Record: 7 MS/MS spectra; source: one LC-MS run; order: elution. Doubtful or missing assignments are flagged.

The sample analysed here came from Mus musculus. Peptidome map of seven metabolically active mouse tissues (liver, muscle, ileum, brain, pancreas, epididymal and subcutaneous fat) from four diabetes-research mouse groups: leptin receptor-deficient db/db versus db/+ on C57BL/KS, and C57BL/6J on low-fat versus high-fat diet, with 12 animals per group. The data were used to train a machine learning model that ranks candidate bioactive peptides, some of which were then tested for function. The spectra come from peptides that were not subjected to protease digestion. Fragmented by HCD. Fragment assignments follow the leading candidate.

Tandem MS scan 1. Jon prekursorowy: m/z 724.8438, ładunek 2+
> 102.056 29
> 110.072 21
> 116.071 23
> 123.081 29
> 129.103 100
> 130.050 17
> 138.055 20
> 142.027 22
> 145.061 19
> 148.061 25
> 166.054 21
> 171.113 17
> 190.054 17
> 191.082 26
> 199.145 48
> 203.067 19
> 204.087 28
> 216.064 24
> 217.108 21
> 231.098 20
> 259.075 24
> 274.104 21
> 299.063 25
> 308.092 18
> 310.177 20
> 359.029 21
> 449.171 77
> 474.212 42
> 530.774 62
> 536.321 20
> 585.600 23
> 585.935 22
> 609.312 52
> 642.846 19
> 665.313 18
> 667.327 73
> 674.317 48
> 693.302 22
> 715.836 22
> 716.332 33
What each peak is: -
Possible sequences: unidentified

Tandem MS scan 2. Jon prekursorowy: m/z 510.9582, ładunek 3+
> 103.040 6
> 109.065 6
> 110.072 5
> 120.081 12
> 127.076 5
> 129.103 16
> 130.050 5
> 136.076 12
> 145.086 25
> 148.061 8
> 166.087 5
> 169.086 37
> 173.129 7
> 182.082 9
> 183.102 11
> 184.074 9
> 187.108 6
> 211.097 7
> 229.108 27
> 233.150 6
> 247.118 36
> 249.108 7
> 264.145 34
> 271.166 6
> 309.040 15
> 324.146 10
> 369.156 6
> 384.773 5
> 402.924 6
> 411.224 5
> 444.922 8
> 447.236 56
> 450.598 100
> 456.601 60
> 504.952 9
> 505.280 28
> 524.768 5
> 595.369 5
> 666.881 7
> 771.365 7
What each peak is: -
Possible sequences: unknown

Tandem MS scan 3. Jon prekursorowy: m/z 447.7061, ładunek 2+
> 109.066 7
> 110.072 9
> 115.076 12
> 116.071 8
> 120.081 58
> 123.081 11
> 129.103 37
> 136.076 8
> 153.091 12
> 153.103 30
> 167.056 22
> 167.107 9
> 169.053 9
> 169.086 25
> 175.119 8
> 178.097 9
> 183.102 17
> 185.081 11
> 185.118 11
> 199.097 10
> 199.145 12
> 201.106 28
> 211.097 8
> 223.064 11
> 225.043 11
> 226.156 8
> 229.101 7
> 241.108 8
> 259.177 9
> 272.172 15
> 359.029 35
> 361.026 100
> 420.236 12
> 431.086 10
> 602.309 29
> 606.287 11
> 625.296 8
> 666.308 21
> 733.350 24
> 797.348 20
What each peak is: -
Possible sequences: none found

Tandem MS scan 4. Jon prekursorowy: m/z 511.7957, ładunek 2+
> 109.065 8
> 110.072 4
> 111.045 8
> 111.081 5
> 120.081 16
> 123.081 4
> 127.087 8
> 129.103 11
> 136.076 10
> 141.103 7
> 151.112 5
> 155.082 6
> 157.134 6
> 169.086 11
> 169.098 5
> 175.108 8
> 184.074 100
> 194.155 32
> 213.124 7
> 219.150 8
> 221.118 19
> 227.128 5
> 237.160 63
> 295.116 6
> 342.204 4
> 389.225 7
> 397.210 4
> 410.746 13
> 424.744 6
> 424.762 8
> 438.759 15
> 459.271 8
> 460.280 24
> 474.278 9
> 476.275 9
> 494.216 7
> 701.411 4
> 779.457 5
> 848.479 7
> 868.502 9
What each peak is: -
Possible sequences: unidentified

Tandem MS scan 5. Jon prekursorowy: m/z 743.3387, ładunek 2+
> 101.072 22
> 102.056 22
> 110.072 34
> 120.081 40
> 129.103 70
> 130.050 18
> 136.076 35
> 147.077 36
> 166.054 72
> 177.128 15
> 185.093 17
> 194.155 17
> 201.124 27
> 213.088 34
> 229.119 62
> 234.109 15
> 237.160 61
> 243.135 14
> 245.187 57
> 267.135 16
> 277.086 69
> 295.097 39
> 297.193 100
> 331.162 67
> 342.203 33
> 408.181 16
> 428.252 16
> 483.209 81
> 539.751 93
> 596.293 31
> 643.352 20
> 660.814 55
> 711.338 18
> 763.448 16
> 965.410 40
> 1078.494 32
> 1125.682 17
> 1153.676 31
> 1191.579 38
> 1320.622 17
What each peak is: 166.054 is y1 +M(ox), 295.097 is y2 +E, 408.181 is y3 +L, 965.410 is b9, 483.209 is b9 2+, 1078.494 is b10 +L, 539.751 is b10 2+, 1191.579 is b11 +L, 596.293 is b11 2+, 1320.622 is b12 +E, 660.814 is b12 2+, 277.086 is y2-H2O, 711.338 is precursor-CH4SO 2+, 185.093 is int(SP), 201.124 is int(DL-CO), 229.119 is int(DL), 243.135 is int(LE), 342.203 is int(DLL), 102.056 is imm E, 110.072 is imm H
Possible sequences:
#1 HGDRESPADLLEM(ox)	0.90

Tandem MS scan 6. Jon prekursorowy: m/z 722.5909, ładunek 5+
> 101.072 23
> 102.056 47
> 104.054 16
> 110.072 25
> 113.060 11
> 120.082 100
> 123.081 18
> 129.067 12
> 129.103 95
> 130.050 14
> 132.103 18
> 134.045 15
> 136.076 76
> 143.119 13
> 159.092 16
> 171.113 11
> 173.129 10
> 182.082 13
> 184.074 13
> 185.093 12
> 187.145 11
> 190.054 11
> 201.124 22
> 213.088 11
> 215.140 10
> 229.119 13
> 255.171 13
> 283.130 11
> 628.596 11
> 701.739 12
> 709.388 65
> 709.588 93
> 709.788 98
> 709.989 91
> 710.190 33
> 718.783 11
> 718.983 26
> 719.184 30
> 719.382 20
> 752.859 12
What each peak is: -
Possible sequences: not identified

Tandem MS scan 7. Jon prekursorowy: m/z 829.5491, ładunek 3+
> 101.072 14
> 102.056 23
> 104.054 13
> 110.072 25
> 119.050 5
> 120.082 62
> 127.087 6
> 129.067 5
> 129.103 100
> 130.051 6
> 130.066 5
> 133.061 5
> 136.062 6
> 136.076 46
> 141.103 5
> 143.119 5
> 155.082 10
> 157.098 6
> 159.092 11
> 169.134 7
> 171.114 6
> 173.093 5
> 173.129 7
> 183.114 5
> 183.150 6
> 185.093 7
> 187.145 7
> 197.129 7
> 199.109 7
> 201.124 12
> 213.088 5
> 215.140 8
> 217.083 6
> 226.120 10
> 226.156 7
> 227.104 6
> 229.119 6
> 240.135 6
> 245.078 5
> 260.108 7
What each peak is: -
Possible sequences: no reliable match